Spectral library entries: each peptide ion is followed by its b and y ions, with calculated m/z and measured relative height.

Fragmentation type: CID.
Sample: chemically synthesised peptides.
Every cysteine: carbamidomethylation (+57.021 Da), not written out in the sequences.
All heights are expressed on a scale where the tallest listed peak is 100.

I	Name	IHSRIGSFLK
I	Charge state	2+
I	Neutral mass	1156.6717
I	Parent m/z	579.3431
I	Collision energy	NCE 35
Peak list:
251.150|44[b2+] 260.197|10[y2+]
276.163|1[y5++] 304.187|1[b5++]
332.698|1[b6++] 332.705|1[y6++]
338.182|5[b3+] 376.214|3[b7++]
407.265|6[y3+] 449.748|58[b8++]
454.272|6[y8++] 494.283|23[b4+]
494.297|23[y4+] 506.290|52[b9++]
522.801|83[y9++] 551.319|24[y5+]
607.367|8[b5+] 664.389|19[b6+]
664.403|19[y6+] 751.421|5[b7+]
820.504|8[y7+] 898.489|59[b8+]
907.536|100[y8+] 1011.573|93[b9+]
1044.595|3[y9+]

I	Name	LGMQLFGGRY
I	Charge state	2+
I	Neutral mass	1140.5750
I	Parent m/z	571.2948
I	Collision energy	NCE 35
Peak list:
171.113|1[b2+] 182.081|1[y1+]
300.150|1[y5++] 302.153|4[b3+]
338.182|4[y2+] 356.692|1[y6++]
395.204|23[y3+] 420.722|3[y7++]
430.212|20[b4+] 452.225|70[y4+]
480.758|37[b9++] 486.242|22[y8++]
543.296|30[b5+] 599.294|100[y5+]
690.364|23[b6+] 712.378|50[y6+]
747.386|4[b7+] 804.407|1[b8+]
840.436|20[y7+] 960.508|3[b9+]
971.477|2[y8+] 1028.498|6[y9+]

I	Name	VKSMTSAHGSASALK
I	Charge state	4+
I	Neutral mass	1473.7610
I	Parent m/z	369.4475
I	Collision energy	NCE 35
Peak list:
147.113|8[y1+] 158.105|4[b3++]
166.121|3[y3++] 209.637|24[y4++]
223.625|7[b4++] 228.171|5[b2+]
245.155|2[y5++] 260.197|38[y2+]
274.149|21[b5++] 281.156|3[y9+++]
281.478|3[b8+++] 288.671|2[y6++]
300.485|6[b9+++] 310.166|12[y10+++]
315.203|3[b3+] 317.182|8[y7++]
329.496|7[b10+++] 331.234|24[y3+]
343.849|22[y11+++] 353.175|32[b11+++]
353.184|32[b7++] 382.185|3[b12+++]
385.711|12[y8++] 387.529|7[y12+++]
405.864|3[b13+++] 416.540|12[y13+++]
418.266|15[y4+] 421.230|24[y9++]
421.713|16[b8++] 443.559|3[b14+++]
446.243|10[b4+] 450.224|4[b9++]
459.238|93[y14+++] 464.746|100[y10++]
489.303|15[y5+] 493.740|6[b10++]
515.270|83[y11++] 529.258|28[b11++]
547.291|3[b5+] 572.774|7[b12++]
576.335|2[y6+] 580.790|2[y12++]
608.293|8[b13++] 624.306|4[y13++]
633.357|5[y7+] 634.323|1[b6+]
688.354|1[y14++] 705.360|1[b7+]
770.416|1[y8+] 841.453|1[y9+]
842.419|1[b8+] 899.440|1[b9+]
986.472|1[b10+]

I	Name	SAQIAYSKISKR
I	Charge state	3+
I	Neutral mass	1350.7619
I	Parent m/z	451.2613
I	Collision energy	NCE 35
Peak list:
159.076|11[b2+] 175.119|2[y1+]
252.169|2[y4++] 287.135|9[b3+]
303.214|1[y2+] 316.216|1[y5++]
359.732|4[y6++] 390.246|4[y3+]
400.219|4[b4+] 441.264|16[y7++]
471.256|2[b5+] 476.782|46[y8++]
481.769|1[b9++] 503.330|4[y4+]
525.285|1[b10++] 533.324|73[y9++]
589.332|21[b11++] 597.354|100[y10++]
631.425|1[y5+] 632.872|6[y11++]
634.320|1[b6+] 718.457|1[y6+]
721.352|1[b7+] 849.446|1[b8+]
881.520|1[y7+] 952.557|1[y8+]
962.531|1[b9+] 1049.563|1[b10+]

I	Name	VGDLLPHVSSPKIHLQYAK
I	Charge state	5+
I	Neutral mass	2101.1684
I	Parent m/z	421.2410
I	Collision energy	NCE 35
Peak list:
147.113|1[y1+] 157.097|2[b2+]
191.110|1[y3++] 218.150|1[y2+]
253.810|1[y6+++] 255.140|1[y4++]
272.124|1[b3+] 311.682|2[y5++]
334.203|1[y8+++] 366.706|1[b7++]
380.211|1[y6++] 381.213|2[y3+]
385.208|1[b4+] 395.564|1[y10+++]
410.900|1[b12+++] 416.240|1[b8++]
424.575|1[y11+++] 436.753|1[y7++]
448.594|1[b13+++] 457.598|1[y12+++]
459.756|1[b9++] 494.281|4[b14+++]
498.292|1[b5+] 500.801|1[y8++]
503.272|13[b10++] 503.284|13[y13+++]
509.272|1[y4+] 531.975|1[b15+++]
535.635|100[y14+++] 549.327|1[y9++]
551.798|1[b11++] 592.843|1[y10++]
595.345|1[b6+] 615.846|1[b12++]
622.356|1[y5+] 629.016|1[b17+++]
636.359|2[y11++] 649.367|1[y17+++]
652.695|1[b18+++] 672.388|1[b13++]
685.893|2[y12++] 732.404|1[b7+]
740.917|1[b14++] 754.423|1[y13++]
759.415|1[y6+] 802.949|3[y14++]
872.499|1[y7+] 918.504|1[b9+]
943.020|1[b17++] 1005.536|1[b10+]
1097.647|1[y9+] 1271.711|1[y11+]

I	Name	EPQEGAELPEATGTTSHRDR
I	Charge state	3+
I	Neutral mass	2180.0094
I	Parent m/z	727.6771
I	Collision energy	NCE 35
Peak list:
227.103|1[b2+] 290.146|1[y2+]
292.157|1[y4++] 355.161|1[b3+]
386.196|3[y6++] 436.720|1[y7++]
446.247|1[y3+] 465.231|2[y8++]
484.204|12[b4+] 515.755|4[y9++]
541.225|1[b5+] 551.273|3[y10++]
583.306|1[y4+] 612.262|1[b6+]
615.795|2[y11++] 664.321|44[y12++]
670.338|1[y5+] 720.863|21[y13++]
741.305|1[b7+] 771.386|1[y6+]
785.384|84[y14++] 820.903|28[y15++]
849.414|100[y16++] 854.389|1[b8+]
868.392|1[b17++] 872.433|1[y7+]
913.935|32[y17++] 929.455|1[y8+]
946.443|1[b18++] 951.442|1[b9+]
1003.956|2[b19++] 1026.491|1[y19++]
1080.484|1[b10+] 1151.521|1[b11+]
1230.582|1[y11+] 1252.569|1[b12+]
1309.591|1[b13+] 1410.638|1[b14+]

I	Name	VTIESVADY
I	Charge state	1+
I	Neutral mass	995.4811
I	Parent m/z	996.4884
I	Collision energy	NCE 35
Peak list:
297.108|1[y2+] 314.207|1[b3+]
368.145|3[y3+] 443.250|9[b4+]
467.214|4[y4+] 530.282|11[b5+]
554.246|12[y5+] 629.350|51[b6+]
683.288|13[y6+] 700.388|30[b7+]
796.372|10[y7+] 815.415|100[b8+]
897.420|1[y8+]